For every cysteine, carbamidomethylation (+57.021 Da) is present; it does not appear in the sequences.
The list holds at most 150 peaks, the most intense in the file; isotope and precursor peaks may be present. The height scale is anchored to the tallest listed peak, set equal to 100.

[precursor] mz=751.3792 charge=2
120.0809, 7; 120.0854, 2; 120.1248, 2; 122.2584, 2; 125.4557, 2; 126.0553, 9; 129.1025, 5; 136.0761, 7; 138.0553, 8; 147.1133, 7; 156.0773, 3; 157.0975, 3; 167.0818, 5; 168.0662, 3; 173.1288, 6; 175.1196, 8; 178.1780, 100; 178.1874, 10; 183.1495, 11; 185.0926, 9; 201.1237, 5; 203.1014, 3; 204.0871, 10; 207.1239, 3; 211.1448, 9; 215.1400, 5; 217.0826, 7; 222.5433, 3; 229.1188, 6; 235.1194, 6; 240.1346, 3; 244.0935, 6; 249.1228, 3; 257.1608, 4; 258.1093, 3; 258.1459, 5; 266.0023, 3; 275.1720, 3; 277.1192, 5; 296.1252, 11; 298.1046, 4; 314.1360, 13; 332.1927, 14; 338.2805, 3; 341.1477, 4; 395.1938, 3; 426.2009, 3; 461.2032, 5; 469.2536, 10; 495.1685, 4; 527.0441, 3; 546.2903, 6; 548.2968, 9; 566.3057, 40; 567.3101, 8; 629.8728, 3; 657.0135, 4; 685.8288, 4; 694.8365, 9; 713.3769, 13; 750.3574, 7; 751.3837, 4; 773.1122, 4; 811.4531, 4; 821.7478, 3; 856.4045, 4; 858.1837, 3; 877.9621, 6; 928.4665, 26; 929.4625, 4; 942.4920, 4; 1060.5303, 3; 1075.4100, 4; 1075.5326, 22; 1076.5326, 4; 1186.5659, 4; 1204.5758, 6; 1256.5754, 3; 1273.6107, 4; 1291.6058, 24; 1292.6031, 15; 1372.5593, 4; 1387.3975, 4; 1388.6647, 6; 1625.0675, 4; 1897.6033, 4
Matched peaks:
mz,ion
147.1133,y1 +K
275.1720,y2 +Q
332.1927,y3 +G
469.2536,y4 +H
566.3057,y5 +P
713.3769,y6 +F
928.4665,y8 +SQ
1075.5326,y9 +F
1204.5758,y10 +E
1291.6058,y11 +S
1388.6647,y12 +P
694.8365,y12^2
211.1448,b2 +LP
129.1025,y1-H2O
257.1608,y2-H2O
258.1459,y2-NH3
1186.5659,y10-H2O
1273.6107,y11-H2O
685.8288,y12-H2O^2
183.1495,a2
296.1252,internal-PSE-H2O
314.1360,internal-PSE
461.2032,internal-PSEF
120.0809,F immonium
567.3101,y5 M+1
929.4625,y8 M+1
1076.5326,y9 M+1
1292.6031,y11 M+1
Leading candidate: LPSEFSQFPHGQK
Reliability: near certain, 99%
Mods: none | Chemical formula: C69H100N18O20 | Precursor mass error: +5.1 ppm | Share of listed intensity explained: 45% | Species: Homo sapiens | Order not shown by the fragments: S6-Q7

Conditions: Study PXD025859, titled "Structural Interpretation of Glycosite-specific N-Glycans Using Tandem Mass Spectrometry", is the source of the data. Experimental condition: organism: Mus musculus; material: brain; treatment: fucosidase. The peptides result from digestion with trypsin. The instrument in this experiment was Orbitrap Fusion Lumos; ions were fragmented by HCD.